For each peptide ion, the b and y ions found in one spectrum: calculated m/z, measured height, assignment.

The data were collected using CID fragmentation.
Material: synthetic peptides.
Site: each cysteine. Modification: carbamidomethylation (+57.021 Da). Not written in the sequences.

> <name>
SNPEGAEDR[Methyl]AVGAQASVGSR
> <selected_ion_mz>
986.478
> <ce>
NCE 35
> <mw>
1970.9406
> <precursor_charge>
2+
#mz | Intensity (%) | Ion
319.172 | 2 | y3+
418.241 | 3 | y4+
466.251 | 2 | y10++
505.273 | 6 | y5+
521.233 | 3 | b10++
556.236 | 1 | b6+
576.310 | 6 | y6+
586.828 | 100 | y12++
599.278 | 5 | b12++
634.797 | 1 | b13++
644.342 | 29 | y13++
685.279 | 2 | b7+
698.826 | 1 | b14++
704.369 | 4 | y7+
744.382 | 3 | y15++
772.892 | 84 | y16++
775.406 | 5 | y8+
800.306 | 4 | b8+
832.427 | 32 | y9+
837.414 | 2 | y17++
855.906 | 2 | b18++
885.940 | 18 | y18++
931.496 | 15 | y10+
942.962 | 5 | y19++
970.422 | 7 | b9+
1002.533 | 29 | y11+
1041.460 | 2 | b10+
1140.528 | 10 | b11+
1172.649 | 6 | y12+
1197.549 | 3 | b12+
1268.587 | 6 | b13+
1287.676 | 1 | y13+
1396.645 | 6 | b14+
1467.682 | 4 | b15+
1554.714 | 3 | b16+
1653.783 | 3 | b17+
1710.804 | 2 | b18+
1797.836 | 4 | b19+
$$$$